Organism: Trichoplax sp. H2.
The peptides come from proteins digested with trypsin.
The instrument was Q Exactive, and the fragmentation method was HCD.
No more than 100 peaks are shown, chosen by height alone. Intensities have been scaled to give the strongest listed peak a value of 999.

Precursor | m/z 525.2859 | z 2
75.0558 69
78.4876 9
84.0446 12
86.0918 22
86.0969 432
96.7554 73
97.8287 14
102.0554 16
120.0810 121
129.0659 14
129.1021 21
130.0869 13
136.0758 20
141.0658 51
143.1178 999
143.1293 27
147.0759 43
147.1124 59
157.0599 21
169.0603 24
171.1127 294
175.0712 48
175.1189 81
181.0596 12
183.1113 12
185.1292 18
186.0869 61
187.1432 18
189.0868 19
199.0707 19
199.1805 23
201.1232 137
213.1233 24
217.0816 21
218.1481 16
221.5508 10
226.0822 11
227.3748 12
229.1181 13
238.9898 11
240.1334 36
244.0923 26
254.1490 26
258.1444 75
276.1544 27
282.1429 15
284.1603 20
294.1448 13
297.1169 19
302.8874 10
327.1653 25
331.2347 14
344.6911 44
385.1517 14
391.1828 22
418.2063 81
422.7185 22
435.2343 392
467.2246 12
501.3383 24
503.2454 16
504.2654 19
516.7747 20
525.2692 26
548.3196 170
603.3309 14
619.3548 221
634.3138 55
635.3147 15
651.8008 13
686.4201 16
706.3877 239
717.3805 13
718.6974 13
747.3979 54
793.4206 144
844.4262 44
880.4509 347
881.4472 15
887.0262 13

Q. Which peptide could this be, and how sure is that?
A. ESFGQAVIAK - 0.98

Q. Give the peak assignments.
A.
mz,ion
84.0446,imm E-H2O
86.0969,imm L/I
102.0554,a1
120.0810,imm F
129.1021,y1-H2O
130.0869,y1-NH3
147.1124,y1
189.0868,a2
199.0707,b2-H2O
201.1232,y2-NH3
217.0816,b2
218.1481,y2
331.2347,y3
501.3383,y5
516.7747,precursor-NH3++
686.4201,y7
Apparently also in the isolation window: GISSSALPYR (2+, m/z 525.78): b2 171.1127, y1 175.1189, b3 258.1444, y3 435.2343, b6 503.2454, y4 548.3196, y5 619.3548, y6 706.3877, y7 793.4206, y8 880.4509